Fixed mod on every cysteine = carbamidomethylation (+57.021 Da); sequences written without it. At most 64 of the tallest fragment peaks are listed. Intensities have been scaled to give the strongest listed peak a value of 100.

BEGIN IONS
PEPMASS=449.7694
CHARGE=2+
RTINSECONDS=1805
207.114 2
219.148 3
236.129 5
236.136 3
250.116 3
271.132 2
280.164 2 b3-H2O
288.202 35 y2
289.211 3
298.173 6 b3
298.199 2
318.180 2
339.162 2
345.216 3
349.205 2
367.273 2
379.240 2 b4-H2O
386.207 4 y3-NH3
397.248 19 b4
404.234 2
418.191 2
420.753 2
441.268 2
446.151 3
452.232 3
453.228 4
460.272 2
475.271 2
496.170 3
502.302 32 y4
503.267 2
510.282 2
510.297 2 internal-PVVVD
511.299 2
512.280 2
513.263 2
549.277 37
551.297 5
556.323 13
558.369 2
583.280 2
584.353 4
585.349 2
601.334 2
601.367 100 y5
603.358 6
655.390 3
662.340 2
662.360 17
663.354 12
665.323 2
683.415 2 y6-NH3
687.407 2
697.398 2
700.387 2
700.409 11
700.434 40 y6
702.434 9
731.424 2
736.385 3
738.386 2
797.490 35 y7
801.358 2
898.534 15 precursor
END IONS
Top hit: TPVVVDLR
Est. probability: 0.99
Other candidates: none
PTMs: none
Formula: C40H71N11O12
Calculated mass: 897.5284 Da
Error: -4.6 ppm
Bond coverage: 5 of 7
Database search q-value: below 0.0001
Protein's organism: Caulobacter vibrioides
Residues whose order the peaks leave open: V5-D6, L7-R8

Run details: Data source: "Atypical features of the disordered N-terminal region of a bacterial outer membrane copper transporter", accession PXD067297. Sample species: Caulobacter vibrioides NA1000. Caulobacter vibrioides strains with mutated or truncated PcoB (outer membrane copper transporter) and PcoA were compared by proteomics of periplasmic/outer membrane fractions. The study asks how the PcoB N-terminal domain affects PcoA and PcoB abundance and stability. Sample conditions: strain: NA1000; medium: PYE. Protease for the digest: trypsin. For these measurements the instrument was timsTOF Pro.